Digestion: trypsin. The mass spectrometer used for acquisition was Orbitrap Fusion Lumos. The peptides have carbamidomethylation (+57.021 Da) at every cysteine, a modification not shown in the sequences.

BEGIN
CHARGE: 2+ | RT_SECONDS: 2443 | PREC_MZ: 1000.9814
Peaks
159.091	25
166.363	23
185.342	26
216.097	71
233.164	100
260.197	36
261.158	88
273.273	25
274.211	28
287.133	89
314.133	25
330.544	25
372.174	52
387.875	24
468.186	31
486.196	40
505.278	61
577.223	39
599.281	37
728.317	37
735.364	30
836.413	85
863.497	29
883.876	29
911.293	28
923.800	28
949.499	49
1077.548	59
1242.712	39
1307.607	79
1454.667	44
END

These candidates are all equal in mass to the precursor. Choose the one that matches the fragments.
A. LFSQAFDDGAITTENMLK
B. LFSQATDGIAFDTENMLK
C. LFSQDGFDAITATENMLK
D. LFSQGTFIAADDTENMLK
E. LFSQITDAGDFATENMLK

Option A: LFSQAFDDGAITTENMLK. Ion matches (b and y): 9 for A, 5 for B, 4 for C, 4 for D and 4 for E.

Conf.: 0.99
Marked peaks: 233.164 (a2) | 287.133 (internal SQA) | 261.158 (b2) | 836.413 (y7) | 1307.607 (y12) | 216.097 (internal SQ) | 505.278 (y4) | 1077.548 (y10) | 949.499 (y8) | 1454.667 (y13) | 260.197 (y2) | 735.364 (y6)